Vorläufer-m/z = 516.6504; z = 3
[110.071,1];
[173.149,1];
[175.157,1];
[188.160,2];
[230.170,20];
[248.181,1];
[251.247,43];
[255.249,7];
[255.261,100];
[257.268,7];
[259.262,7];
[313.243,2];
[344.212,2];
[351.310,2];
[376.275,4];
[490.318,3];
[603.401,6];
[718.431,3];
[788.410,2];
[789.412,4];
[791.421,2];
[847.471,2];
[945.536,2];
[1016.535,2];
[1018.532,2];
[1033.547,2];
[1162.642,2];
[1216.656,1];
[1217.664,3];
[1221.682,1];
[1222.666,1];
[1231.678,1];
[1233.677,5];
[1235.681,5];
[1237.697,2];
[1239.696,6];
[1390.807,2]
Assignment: (+229.16)-NK(+229.16)EDLNK(+229.16)
Estimated probability: 0.90
Molecular formula: C59[13C]12H121N14[15N]3O20 | Calculated mass: 1546.9287 Da | Error: +0.4 ppm | Bonds covered: 6 of 6 | Observed mass: 1546.929 Da | Order taken from the database: none
Peaks accounted for:
[110.071,1] unassigned;
[173.149,1] unassigned;
[175.157,1] unassigned;
[188.160,2] unassigned;
[230.170,20] tag ion;
[248.181,1] unassigned;
[251.247,43] unassigned;
[255.249,7] unassigned;
[255.261,100] unassigned;
[257.268,7] unassigned;
[259.262,7] unassigned;
[313.243,2] unassigned;
[344.212,2] b1;
[351.310,2] unassigned;
[376.275,4] y1;
[490.318,3] y2;
[603.401,6] y3;
[718.431,3] y4;
[788.410,2] unassigned;
[789.412,4] unassigned;
[791.421,2] unassigned;
[847.471,2] y5;
[945.536,2] b4;
[1016.535,2] unassigned;
[1018.532,2] unassigned;
[1033.547,2] unassigned;
[1162.642,2] unassigned;
[1216.656,1] unassigned;
[1217.664,3] unassigned;
[1221.682,1] unassigned;
[1222.666,1] unassigned;
[1231.678,1] unassigned;
[1233.677,5] unassigned;
[1235.681,5] unassigned;
[1237.697,2] unassigned;
[1239.696,6] unassigned;
[1390.807,2] unassigned

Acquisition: The analysed material came from Mytilus galloprovincialis. Sample details: run type: fraction series; material: hemocytes; tmt mix: 5 control and 5 Vibrio splendidus infected pools; fraction: high pH fraction 5. The digestion used trypsin. Analysis was carried out on LTQ Orbitrap Elite.